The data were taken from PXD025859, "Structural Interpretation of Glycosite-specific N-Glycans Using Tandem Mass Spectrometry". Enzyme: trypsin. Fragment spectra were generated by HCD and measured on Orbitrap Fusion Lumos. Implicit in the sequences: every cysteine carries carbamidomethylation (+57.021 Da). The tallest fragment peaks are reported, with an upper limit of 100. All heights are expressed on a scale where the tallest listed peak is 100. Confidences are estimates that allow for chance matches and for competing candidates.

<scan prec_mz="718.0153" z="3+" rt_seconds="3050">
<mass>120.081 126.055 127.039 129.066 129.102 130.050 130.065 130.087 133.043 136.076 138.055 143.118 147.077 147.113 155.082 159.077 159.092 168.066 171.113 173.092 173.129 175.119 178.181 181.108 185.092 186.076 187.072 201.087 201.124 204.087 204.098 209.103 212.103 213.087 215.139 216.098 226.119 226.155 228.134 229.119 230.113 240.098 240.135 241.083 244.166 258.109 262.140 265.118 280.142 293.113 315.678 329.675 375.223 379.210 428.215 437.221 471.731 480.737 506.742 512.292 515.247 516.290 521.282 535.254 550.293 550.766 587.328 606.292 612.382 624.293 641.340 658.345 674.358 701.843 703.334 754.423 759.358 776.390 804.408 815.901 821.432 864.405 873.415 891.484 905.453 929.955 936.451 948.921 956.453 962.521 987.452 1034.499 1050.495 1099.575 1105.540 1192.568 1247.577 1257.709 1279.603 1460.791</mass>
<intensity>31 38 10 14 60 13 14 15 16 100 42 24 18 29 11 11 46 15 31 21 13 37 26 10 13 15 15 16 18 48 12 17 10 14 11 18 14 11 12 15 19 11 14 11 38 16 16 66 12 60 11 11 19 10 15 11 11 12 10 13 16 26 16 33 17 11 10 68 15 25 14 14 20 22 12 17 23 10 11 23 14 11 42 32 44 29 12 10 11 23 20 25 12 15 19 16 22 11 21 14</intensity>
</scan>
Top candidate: VAAHAAHSQSSAEWIACLDK
How sure: secure
Mods: only the fixed ones | Chemical formula: C92H142N28O30S | Calculated mass: 2151.0167 Da | Precursor error: +3.4 ppm | Matched intensity: 32% | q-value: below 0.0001 | Protein match: Rap guanine nucleotide exchange factor 4 (Rapgef4, Q9EQZ6) | Position in protein: 2-21 | Organism: Mus musculus | Measured neutral mass: 2151.024 Da
Explained peaks:
147.113 y1
262.140 y2
375.223 y3
535.254 y4
606.292 y5
905.453 y7
1034.499 y8
1105.540 y9
1192.568 y10
1279.603 y11
171.113 b2
379.210 b4
521.282 b6
658.345 b7
329.675 b7²⁺
437.221 b9²⁺
480.737 b10²⁺
1247.577 b13
624.293 b13²⁺
129.102 y1-H2O
130.087 y1-NH3
428.215 b9-H2O²⁺
471.731 b10-H2O²⁺
515.247 b11-H2O²⁺
550.766 b12-H2O²⁺
143.118 a2
280.142 internal-AAH
133.043 Imm-C(cam)
159.092 Imm-W
Looks chimeric with: YEIDLDTSDHAHLEHISR [z=3] - y1 175.119, b2 293.113, y4 512.292, y5 641.340, y6 754.423, y7 891.484, y8 962.521, y9 1099.575